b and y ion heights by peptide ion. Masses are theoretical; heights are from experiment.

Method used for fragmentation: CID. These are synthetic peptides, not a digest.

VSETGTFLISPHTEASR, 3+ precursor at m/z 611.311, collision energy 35
- 175.119 → 1 y1
- 187.108 → 9 b2
- 262.151 → 1 y2
- 282.143 → 1 y5(2+)
- 316.150 → 3 b3
- 333.188 → 1 y3
- 350.672 → 16 y6(2+)
- 399.199 → 14 y7(2+)
- 417.198 → 13 b4
- 442.715 → 63 y8(2+)
- 462.231 → 2 y4
- 474.219 → 4 b5
- 499.257 → 32 y9(2+)
- 555.799 → 27 y10(2+)
- 563.278 → 8 y5
- 575.267 → 7 b6
- 629.333 → 26 y11(2+)
- 635.327 → 1 b12(2+)
- 679.857 → 22 y12(2+)
- 700.337 → 3 y6
- 708.367 → 74 y13(2+)
- 722.336 → 4 b7
- 750.372 → 17 b14(2+)
- 758.891 → 84 y14(2+)
- 785.891 → 3 b15(2+)
- 797.390 → 10 y7
- 823.413 → 100 y15(2+)
- 829.407 → 2 b16(2+)
- 835.420 → 6 b8
- 866.929 → 67 y16(2+)
- 884.422 → 10 y8
- 948.504 → 11 b9
- 997.506 → 3 y9
- 1035.536 → 1 b10
- 1110.590 → 1 y10
- 1257.659 → 1 y11

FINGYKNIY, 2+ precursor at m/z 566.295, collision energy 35
- 182.081 → 31 y1
- 261.160 → 21 b2
- 269.155 → 1 y4(2+)
- 295.165 → 4 y2
- 362.195 → 1 b6(2+)
- 375.203 → 8 b3
- 379.198 → 1 y6(2+)
- 409.208 → 1 y3
- 419.216 → 4 b7(2+)
- 432.224 → 3 b4
- 436.219 → 4 y7(2+)
- 475.758 → 35 b8(2+)
- 492.761 → 3 y8(2+)
- 537.303 → 28 y4
- 595.287 → 9 b5
- 700.366 → 8 y5
- 723.382 → 4 b6
- 757.388 → 17 y6
- 837.425 → 24 b7
- 871.431 → 77 y7
- 950.509 → 100 b8
- 984.515 → 1 y8

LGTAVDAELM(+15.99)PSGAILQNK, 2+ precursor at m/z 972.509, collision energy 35
- 272.160 → 1 b3
- 343.198 → 1 b4
- 389.214 → 2 y3
- 442.266 → 2 b5
- 464.267 → 1 y9(2+)
- 502.298 → 10 y4
- 537.784 → 1 y10(2+)
- 557.293 → 3 b6
- 615.382 → 5 y5
- 628.330 → 2 b7
- 686.420 → 2 y6
- 694.366 → 1 y13(2+)
- 743.441 → 5 y7
- 757.373 → 4 b8
- 801.414 → 2 y15(2+)
- 830.473 → 2 y8
- 870.457 → 8 b9
- 887.456 → 2 y17(2+)
- 915.967 → 1 y18(2+)
- 927.526 → 100 y9
- 1017.492 → 26 b10
- 1074.561 → 29 y10
- 1114.545 → 1 b11
- 1187.645 → 17 y11
- 1201.577 → 3 b12
- 1258.598 → 1 b13
- 1316.688 → 12 y12
- 1329.635 → 4 b14
- 1387.725 → 12 y13
- 1442.720 → 8 b15
- 1502.752 → 14 y14
- 1555.804 → 6 b16
- 1601.820 → 2 y15
- 1672.857 → 1 y16
- 1683.862 → 6 b17
- 1797.905 → 2 b18

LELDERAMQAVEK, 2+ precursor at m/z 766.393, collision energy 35
- 243.134 → 11 b2
- 276.155 → 21 y2
- 356.218 → 5 b3
- 375.224 → 12 y3
- 388.702 → 1 y7(2+)
- 414.217 → 3 b7(2+)
- 446.261 → 16 y4
- 466.753 → 6 y8(2+)
- 471.245 → 13 b4
- 531.274 → 73 y9(2+)
- 574.320 → 12 y5
- 579.285 → 17 b10(2+)
- 588.788 → 9 y10(2+)
- 600.288 → 3 b5
- 628.819 → 18 b11(2+)
- 645.330 → 74 y11(2+)
- 693.340 → 15 b12(2+)
- 705.360 → 4 y6
- 756.389 → 11 b6
- 776.397 → 10 y7
- 827.426 → 14 b7
- 932.498 → 22 y8
- 958.466 → 29 b8
- 1061.541 → 58 y9
- 1086.525 → 42 b9
- 1157.562 → 29 b10
- 1176.568 → 2 y10
- 1256.630 → 100 b11
- 1289.652 → 3 y11
- 1385.673 → 45 b12

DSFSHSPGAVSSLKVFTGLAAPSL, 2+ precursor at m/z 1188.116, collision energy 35
- 350.135 → 1 b3
- 387.224 → 4 y4
- 437.167 → 1 b4
- 458.261 → 2 y5
- 571.345 → 8 y6
- 574.226 → 6 b5
- 580.254 → 1 b12(2+)
- 628.366 → 4 y7
- 652.385 → 1 y13(2+)
- 661.258 → 34 b6
- 729.414 → 3 y8
- 745.435 → 1 y15(2+)
- 750.378 → 3 b15(2+)
- 758.310 → 3 b7
- 809.464 → 2 y17(2+)
- 815.332 → 6 b8
- 823.912 → 2 b16(2+)
- 874.436 → 4 b17(2+)
- 876.483 → 5 y9
- 886.369 → 14 b9
- 901.507 → 11 y19(2+)
- 959.489 → 14 b19(2+)
- 975.551 → 3 y10
- 985.437 → 44 b10
- 995.007 → 17 b20(2+)
- 1013.552 → 9 y21(2+)
- 1030.526 → 100 b21(2+)
- 1072.469 → 12 b11
- 1079.052 → 6 b22(2+)
- 1087.086 → 7 y22(2+)
- 1103.646 → 12 y11
- 1122.568 → 50 b23(2+)
- 1130.602 → 79 y23(2+)
- 1159.501 → 6 b12

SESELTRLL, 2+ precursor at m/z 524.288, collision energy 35
- 217.082 → 46 b2
- 245.186 → 31 y2
- 304.114 → 9 b3
- 308.213 → 1 y5(2+)
- 401.287 → 40 y3
- 402.198 → 43 b7(2+)
- 416.250 → 20 y7(2+)
- 433.157 → 15 b4
- 458.740 → 88 b8(2+)
- 502.335 → 98 y4
- 546.241 → 18 b5
- 615.419 → 48 y5
- 647.288 → 13 b6
- 744.461 → 18 y6
- 803.389 → 69 b7
- 831.493 → 100 y7
- 916.473 → 44 b8
- 960.536 → 1 y8

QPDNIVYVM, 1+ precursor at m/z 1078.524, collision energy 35
- 341.146 → 1 b3
- 412.190 → 5 y3
- 455.188 → 1 b4
- 511.258 → 5 y4
- 568.273 → 13 b5
- 624.343 → 1 y5
- 667.341 → 30 b6
- 738.385 → 1 y6
- 830.404 → 36 b7
- 853.412 → 1 y7
- 929.473 → 100 b8
- 950.465 → 3 y8

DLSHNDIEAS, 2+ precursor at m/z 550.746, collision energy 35
- 177.087 → 4 y2
- 229.118 → 3 b2
- 284.130 → 1 b5(2+)
- 306.130 → 3 y3
- 316.150 → 1 b3
- 341.643 → 1 b6(2+)
- 393.175 → 1 y7(2+)
- 398.185 → 1 b7(2+)
- 419.214 → 1 y4
- 436.691 → 11 y8(2+)
- 453.209 → 2 b4
- 462.707 → 11 b8(2+)
- 493.233 → 7 y9(2+)
- 498.225 → 100 b9(2+)
- 534.241 → 4 y5
- 567.252 → 1 b5
- 648.284 → 1 y6
- 682.279 → 1 b6
- 785.342 → 1 y7
- 795.363 → 11 b7
- 872.374 → 4 y8
- 924.406 → 25 b8
- 985.458 → 1 y9
- 995.443 → 4 b9

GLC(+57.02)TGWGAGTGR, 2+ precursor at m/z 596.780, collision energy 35
- 171.113 → 1 b2
- 175.119 → 1 y1
- 232.140 → 10 y2
- 259.638 → 1 y6(2+)
- 331.143 → 21 b3
- 333.188 → 11 y3
- 381.188 → 2 y8(2+)
- 390.210 → 47 y4
- 431.712 → 1 y9(2+)
- 432.191 → 10 b4
- 461.247 → 24 y5
- 489.213 → 16 b5
- 511.727 → 100 y10(2+)
- 518.268 → 99 y6
- 568.269 → 5 y11(2+)
- 675.292 → 36 b6
- 704.347 → 49 y7
- 732.313 → 9 b7
- 761.369 → 56 y8
- 803.350 → 23 b8
- 860.372 → 7 b9
- 862.417 → 59 y9
- 961.420 → 8 b10
- 1018.441 → 3 b11
- 1022.447 → 12 y10

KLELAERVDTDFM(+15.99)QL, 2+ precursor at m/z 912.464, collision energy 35
- 260.160 → 2 y2
- 371.229 → 4 b3
- 407.196 → 11 y3
- 470.285 → 3 b8(2+)
- 484.313 → 4 b4
- 554.264 → 15 y4
- 555.350 → 9 b5
- 578.322 → 3 b10(2+)
- 635.836 → 8 b11(2+)
- 669.291 → 8 y5
- 684.393 → 17 b6
- 709.370 → 16 b12(2+)
- 727.353 → 5 y12(2+)
- 770.339 → 21 y6
- 782.887 → 36 b13(2+)
- 791.875 → 17 y13(2+)
- 840.494 → 17 b7
- 846.917 → 100 b14(2+)
- 848.417 → 42 y14(2+)
- 885.366 → 14 y7
- 939.562 → 24 b8
- 984.434 → 4 y8
- 1054.589 → 71 b9
- 1140.535 → 16 y9
- 1155.637 → 19 b10
- 1269.578 → 10 y10
- 1270.664 → 70 b11
- 1340.615 → 11 y11
- 1417.732 → 24 b12
- 1453.699 → 8 y12
- 1564.768 → 16 b13
- 1582.742 → 7 y13
- 1692.826 → 1 b14
- 1695.826 → 4 y14

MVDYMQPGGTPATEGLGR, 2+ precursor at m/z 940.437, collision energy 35
- 345.224 → 1 y3
- 346.143 → 2 b3
- 402.246 → 3 y4
- 451.241 → 1 y9(2+)
- 508.262 → 1 y11(2+)
- 509.206 → 4 b4
- 531.289 → 1 y5
- 556.788 → 1 y12(2+)
- 632.336 → 3 y6
- 640.247 → 9 b5
- 686.338 → 1 y14(2+)
- 703.373 → 1 y7
- 768.305 → 34 b6
- 800.426 → 20 y8
- 825.383 → 3 y16(2+)
- 865.358 → 2 b7
- 874.917 → 1 y17(2+)
- 901.474 → 3 y9
- 922.380 → 5 b8
- 958.495 → 3 y10
- 979.401 → 2 b9
- 1015.517 → 3 y11
- 1080.449 → 9 b10
- 1112.569 → 100 y12
- 1240.628 → 12 y13
- 1248.539 → 1 b12
- 1349.586 → 1 b13
- 1371.669 → 4 y14
- 1478.629 → 1 b14
- 1534.732 → 1 y15
- 1535.651 → 1 b15
- 1648.734 → 2 b16
- 1649.759 → 2 y16
- 1705.756 → 1 b17

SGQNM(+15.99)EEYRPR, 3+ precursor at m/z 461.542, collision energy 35
- 145.061 → 8 b2
- 175.119 → 2 y1
- 214.640 → 1 y3(2+)
- 272.172 → 3 y2
- 273.119 → 4 b3
- 296.172 → 36 y4(2+)
- 360.693 → 12 y5(2+)
- 387.162 → 9 b4
- 425.214 → 32 y6(2+)
- 428.273 → 6 y3
- 498.732 → 23 y7(2+)
- 534.198 → 3 b5
- 555.753 → 100 y8(2+)
- 556.227 → 86 b9(2+)
- 591.336 → 5 y4
- 604.754 → 2 b10(2+)
- 619.783 → 38 y9(2+)
- 648.294 → 20 y10(2+)
- 663.240 → 1 b6
- 720.379 → 1 y5
- 792.283 → 2 b7
- 849.421 → 1 y6
- 955.346 → 1 b8
- 996.457 → 1 y7

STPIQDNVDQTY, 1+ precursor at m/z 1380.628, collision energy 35
- 411.187 → 1 y3
- 526.214 → 1 y4
- 527.282 → 1 b5
- 625.283 → 1 y5
- 642.309 → 2 b6
- 739.326 → 10 y6
- 756.352 → 2 b7
- 854.353 → 3 y7
- 855.421 → 16 b8
- 970.448 → 11 b9
- 982.411 → 16 y8
- 1095.495 → 2 y9
- 1098.506 → 17 b10
- 1192.548 → 100 y10
- 1199.554 → 33 b11
- 1293.596 → 1 y11

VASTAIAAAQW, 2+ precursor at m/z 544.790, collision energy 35
- 171.113 → 3 b2
- 205.097 → 100 y1
- 258.145 → 5 b3
- 333.156 → 46 y2
- 359.193 → 63 b4
- 404.193 → 38 y3
- 430.230 → 48 b5
- 475.230 → 53 y4
- 614.351 → 46 b7
- 659.351 → 24 y6
- 685.388 → 35 b8
- 730.388 → 8 y7
- 756.425 → 32 b9
- 831.436 → 4 y8
- 884.484 → 96 b10
- 918.468 → 4 y9
- 989.505 → 2 y10